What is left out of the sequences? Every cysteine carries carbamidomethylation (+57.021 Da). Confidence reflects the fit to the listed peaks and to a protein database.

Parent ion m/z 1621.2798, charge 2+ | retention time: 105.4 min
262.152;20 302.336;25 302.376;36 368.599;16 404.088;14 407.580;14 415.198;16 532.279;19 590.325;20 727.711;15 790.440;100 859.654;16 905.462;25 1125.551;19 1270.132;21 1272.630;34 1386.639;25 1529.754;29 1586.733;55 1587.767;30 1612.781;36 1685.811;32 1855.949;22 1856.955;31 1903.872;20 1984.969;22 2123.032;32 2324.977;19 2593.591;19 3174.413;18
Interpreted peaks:
262.15	y2 +SR
590.33	y6
790.44	y8 +IS
905.46	y9 +D
1125.55	y11 +GY
1272.63	y12 +F
1586.73	y16
1685.81	y17 +V
1855.95	y19 +GI
1984.97	y20 +E
532.28	b5
1386.64	b13
415.20	b4-H2O
1612.78	p-NH3++
1856.96	y19 M+1
Interpretation: SPTFVGDLTMAHEGIVGGAEFGYDISAGSISR
Match probability: 90%
Mods: none | Chemical formula: C142H217N37O48S | Precursor error: +1.6 ppm | Explained intensity: 60% | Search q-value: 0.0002 | Protein: Non-selective voltage-gated ion channel 1 (POR1, P04840) | Protein positions: 133-164 | Taxon: Saccharomyces cerevisiae | Neutral mass: 3240.545 Da

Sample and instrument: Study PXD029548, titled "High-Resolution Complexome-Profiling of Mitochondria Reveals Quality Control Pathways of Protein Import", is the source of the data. The sample material stems from Saccharomyces cerevisiae. Mitochondria (1 mg) isolated by differential centrifugation, solubilised in 1% digitonin, separated by blue native gradient PAGE, cryo-sliced (300 µm); slices digested and analysed by LC-MS/MS on an Orbitrap Exploris 480. Experimental condition: material: isolated mitochondria; extract: digitonin-solubilised protein complexes, blue native gel slice; fraction: gel slice 113. Proteins were cut into peptides with trypsin. What were the spectra measured on? Orbitrap Exploris 480.